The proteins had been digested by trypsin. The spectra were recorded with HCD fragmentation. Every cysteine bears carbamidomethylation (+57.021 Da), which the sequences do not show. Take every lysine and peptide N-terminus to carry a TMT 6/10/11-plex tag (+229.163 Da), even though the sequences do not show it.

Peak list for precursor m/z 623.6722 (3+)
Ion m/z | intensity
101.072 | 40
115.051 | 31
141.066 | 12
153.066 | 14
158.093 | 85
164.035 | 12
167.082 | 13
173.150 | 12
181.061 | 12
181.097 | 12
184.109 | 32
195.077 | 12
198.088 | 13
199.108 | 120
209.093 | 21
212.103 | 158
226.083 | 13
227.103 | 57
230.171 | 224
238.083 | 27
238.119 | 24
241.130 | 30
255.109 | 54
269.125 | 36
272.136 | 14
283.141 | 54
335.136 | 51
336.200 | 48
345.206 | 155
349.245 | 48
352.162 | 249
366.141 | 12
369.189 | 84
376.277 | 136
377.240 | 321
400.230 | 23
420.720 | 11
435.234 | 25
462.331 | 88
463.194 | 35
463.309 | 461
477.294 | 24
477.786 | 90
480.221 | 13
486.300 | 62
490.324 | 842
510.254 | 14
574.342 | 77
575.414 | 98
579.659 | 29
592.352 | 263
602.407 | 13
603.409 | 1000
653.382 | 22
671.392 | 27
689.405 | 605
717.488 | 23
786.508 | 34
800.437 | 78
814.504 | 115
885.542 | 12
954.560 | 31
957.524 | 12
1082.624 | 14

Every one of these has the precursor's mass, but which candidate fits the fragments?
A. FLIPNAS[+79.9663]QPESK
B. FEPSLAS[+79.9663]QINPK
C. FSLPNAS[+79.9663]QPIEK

A (FLIPNAS[+79.9663]QPESK). Ion matches (b and y): 10 for A, 2 for B and 2 for C.

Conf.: 0.99
Interpreted peaks:
  101.07 immonium Q
  184.11 internal-PN-CO
  199.11 internal-PE-CO
  209.09 internal-PE-H2O
  212.10 internal-PN
  227.10 internal-PE
  230.17 cleaved tag
  283.14 internal-PNA
  336.20 y4-H2O²⁺
  345.21 y4²⁺
  349.25 a1
  376.28 y1
  377.24 b1
  400.23 y5-H2O²⁺
  462.33 a2
  463.31 y2
  490.32 b2
  574.34 y3-H2O
  575.41 a3
  592.35 y3
  603.41 b3
  671.39 y4-H2O
  689.41 y4
  786.51 a5
  800.44 y5-NH3
  814.50 b5
  885.54 b6
  954.56 b7-H3PO4
  957.52 y7-H3PO4
  1082.62 b8-H3PO4